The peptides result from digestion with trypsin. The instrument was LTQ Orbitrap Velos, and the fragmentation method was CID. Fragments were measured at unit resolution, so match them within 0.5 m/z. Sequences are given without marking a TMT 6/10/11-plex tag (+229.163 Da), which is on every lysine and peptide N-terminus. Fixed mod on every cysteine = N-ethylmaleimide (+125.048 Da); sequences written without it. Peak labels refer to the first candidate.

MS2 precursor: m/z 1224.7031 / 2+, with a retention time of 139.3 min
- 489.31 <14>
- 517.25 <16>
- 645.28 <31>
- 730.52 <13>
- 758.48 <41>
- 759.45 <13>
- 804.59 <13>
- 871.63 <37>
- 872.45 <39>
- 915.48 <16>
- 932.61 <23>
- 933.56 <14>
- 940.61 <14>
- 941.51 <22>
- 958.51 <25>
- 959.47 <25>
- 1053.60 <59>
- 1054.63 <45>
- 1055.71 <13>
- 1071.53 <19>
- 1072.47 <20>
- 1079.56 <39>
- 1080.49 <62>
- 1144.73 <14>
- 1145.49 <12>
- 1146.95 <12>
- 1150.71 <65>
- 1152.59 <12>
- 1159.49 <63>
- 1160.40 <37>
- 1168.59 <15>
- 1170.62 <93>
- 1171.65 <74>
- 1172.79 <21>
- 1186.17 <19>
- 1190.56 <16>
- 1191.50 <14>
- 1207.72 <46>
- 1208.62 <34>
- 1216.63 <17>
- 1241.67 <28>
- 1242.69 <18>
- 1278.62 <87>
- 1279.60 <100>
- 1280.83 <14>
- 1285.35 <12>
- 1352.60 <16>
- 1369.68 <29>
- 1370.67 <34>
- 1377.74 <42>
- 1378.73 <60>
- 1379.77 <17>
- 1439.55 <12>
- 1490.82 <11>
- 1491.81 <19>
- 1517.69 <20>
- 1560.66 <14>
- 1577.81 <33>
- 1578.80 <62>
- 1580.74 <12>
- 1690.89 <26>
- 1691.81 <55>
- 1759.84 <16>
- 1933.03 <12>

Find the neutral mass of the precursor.
2447.392 Da, obtained as 2 × (m/z − 1.00728).

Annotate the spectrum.
| m/z | ion |
|---|---|
| 489.31 | y2 |
| 517.25 | b3 |
| 645.28 | b4 |
| 758.48 | b5 |
| 759.45 | b5 isotope |
| 804.59 | y5 |
| 871.63 | b6 |
| 915.48 | y6-NH3 |
| 932.61 | y6 |
| 933.56 | y6 isotope |
| 940.61 | b7-H2O |
| 941.51 | b7-NH3 |
| 958.51 | b7 |
| 1053.60 | b8-H2O |
| 1054.63 | b8-H2O isotope |
| 1071.53 | b8 |
| 1079.56 | y7 |
| 1152.59 | b9-H2O |
| 1170.62 | b9 |
| 1171.65 | b9 isotope |
| 1190.56 | y8-NH3 |
| 1191.50 | y8-NH3 isotope |
| 1207.72 | y8 |
| 1208.62 | y8 isotope |
| 1216.63 | precursor-NH3^2+ |
| 1241.67 | b10 |
| 1242.69 | b10 isotope |
| 1278.62 | y9 |
| 1369.68 | b11 |
| 1377.74 | y10 |
| 1490.82 | y11 |
| 1577.81 | y12 |
| 1690.89 | y13 |

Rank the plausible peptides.
ASEQILSLVAQFQNNSKL
Certainty: 99%

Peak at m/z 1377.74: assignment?
The signal at m/z 1377.74 is annotated y10: the last 10 residues (VAQFQNNSKL), charge 1+.